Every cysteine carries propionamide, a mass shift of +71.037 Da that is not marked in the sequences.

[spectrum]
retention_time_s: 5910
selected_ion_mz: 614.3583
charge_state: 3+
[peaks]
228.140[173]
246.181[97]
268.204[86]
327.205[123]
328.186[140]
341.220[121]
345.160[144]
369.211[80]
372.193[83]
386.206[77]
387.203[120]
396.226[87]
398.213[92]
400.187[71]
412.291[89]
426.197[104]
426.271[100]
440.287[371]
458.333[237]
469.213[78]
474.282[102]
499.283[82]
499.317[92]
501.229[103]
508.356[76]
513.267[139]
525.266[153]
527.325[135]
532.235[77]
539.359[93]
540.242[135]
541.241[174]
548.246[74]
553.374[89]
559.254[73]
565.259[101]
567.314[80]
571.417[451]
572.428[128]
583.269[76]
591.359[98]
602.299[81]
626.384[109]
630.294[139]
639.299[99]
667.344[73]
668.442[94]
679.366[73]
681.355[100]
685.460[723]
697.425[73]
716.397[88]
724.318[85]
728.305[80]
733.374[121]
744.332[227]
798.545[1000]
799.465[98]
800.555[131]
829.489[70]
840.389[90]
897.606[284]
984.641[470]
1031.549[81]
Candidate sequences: {"GCIVDANLSVLNLVIVK": "99%"}
Modifications: only the fixed ones
Formula: C82H145N21O24S
Error: +2.1 ppm
Explained intensity: 55%
Bond coverage: 11 of 16
Taxon: Homo sapiens
Measured neutral mass: 1840.053 Da
Peak identities:
  246.181 y2
  327.205 internal-VLN
  328.186 internal-IVD
  341.220 internal-LNL
  345.160 b3
  386.206 internal-ANLS
  387.203 internal-CIV
  440.287 internal-VLNL
  458.333 y4
  541.241 b5-H2O
  559.254 b5
  571.417 y5
  602.299 a6
  630.294 b6
  685.460 y6
  744.332 b7
  798.545 y7
  840.389 b8-NH3
  897.606 y8
  984.641 y9

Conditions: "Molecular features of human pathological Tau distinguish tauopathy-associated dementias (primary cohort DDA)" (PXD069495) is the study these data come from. The material is from Homo sapiens. Sample details: material: cerebral cortex; clinical group: chronic traumatic encephalopathy; extract: sarkosyl-insoluble fraction. Cleavage enzyme: trypsin. MS instrument: timsTOF Pro.